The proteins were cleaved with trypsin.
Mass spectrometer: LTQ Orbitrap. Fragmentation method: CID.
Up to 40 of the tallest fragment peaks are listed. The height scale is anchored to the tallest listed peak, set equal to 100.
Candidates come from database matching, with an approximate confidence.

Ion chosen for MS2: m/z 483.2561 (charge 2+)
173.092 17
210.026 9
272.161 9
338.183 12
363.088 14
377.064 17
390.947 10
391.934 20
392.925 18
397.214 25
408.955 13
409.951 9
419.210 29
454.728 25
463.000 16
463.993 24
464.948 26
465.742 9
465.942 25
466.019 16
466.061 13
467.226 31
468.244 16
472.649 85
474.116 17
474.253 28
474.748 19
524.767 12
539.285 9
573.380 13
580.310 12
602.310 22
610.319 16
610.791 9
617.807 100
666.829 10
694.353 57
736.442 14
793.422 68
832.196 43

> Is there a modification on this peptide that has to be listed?
None.

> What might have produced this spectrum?
TAVNLEYR - 0.99

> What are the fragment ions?
173.092 = b2; 272.161 = b3; 338.183 = y2; 397.214 = y6^2; 467.226 = y3; 474.253 = p-H2O^2; 474.748 = p-NH3^2; 580.310 = y4; 610.319 = b6-H2O; 694.353 = y5; 793.422 = y6

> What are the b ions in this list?
b2 and b3.

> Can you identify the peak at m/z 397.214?
m/z 397.214 is assigned as y6^2, that is, the last 6 residues (VNLEYR), charge 2+.